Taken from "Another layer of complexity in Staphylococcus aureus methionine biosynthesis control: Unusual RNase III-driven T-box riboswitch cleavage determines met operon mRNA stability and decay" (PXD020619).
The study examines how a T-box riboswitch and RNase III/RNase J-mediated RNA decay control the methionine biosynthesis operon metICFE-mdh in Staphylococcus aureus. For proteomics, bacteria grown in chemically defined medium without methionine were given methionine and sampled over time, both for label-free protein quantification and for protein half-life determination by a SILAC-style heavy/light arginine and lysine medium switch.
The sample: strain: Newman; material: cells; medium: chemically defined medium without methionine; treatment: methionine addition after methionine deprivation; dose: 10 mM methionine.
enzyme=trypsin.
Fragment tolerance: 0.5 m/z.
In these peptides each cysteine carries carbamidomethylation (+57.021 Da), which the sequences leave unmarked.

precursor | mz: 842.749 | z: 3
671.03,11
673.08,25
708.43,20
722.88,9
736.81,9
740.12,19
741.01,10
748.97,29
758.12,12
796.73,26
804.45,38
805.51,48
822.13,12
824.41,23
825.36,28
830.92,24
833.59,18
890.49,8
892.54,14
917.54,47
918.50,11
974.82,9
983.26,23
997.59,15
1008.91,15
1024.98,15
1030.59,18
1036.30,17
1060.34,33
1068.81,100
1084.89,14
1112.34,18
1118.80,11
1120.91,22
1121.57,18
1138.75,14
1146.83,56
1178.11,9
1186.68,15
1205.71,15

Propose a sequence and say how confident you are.
1. SFGVSNFNHSQYQLLNQYIMK(+8.01) [99%]

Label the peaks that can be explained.
y6 804.45; y7 917.54; y8 1030.59; y16++ 1024.98; y17++ 1068.81; y19++ 1146.83; b11 1205.71; b13++ 748.97; b14++ 805.51; b17++ 983.26; b20++ 1186.68; y7 isotope 918.50

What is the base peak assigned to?
The peak at m/z 1068.81 belongs to y17++, i.e. the last 17 residues (SNFNHSQYQLLNQYIMK), charge 2+.

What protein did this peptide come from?
Oxidoreductase (NWMN_0657, A0A0H3K7H1), residues 154 to 174.

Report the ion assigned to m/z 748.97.
The ion observed at m/z 748.97 is b13++. It represents the first 13 residues (SFGVSNFNHSQYQ), charge 2+.